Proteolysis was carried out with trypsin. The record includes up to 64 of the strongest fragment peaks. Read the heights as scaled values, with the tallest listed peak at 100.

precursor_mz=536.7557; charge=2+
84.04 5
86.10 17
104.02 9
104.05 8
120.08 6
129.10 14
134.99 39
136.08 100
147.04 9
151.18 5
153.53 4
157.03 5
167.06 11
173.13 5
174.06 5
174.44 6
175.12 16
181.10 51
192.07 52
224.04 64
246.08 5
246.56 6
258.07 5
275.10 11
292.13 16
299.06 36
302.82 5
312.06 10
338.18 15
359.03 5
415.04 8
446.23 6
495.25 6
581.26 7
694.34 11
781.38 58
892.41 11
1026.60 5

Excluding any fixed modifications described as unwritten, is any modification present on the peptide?
No, none to report.

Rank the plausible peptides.
YQSLNEYR (near certain, 99%)

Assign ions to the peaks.
y1 = 175.12, y2 = 338.18, y4 = 581.26, y5 = 694.34, y6 = 781.38, b2 = 292.13, y7-NH3 = 892.41, b2-NH3 = 275.10, imm. E-H2O = 84.04, imm. L/I = 86.10, imm. Y = 136.08

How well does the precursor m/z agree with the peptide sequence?
The theoretical m/z is 536.7565, which gives an error of -1.6 ppm.

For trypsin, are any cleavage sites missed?
None present.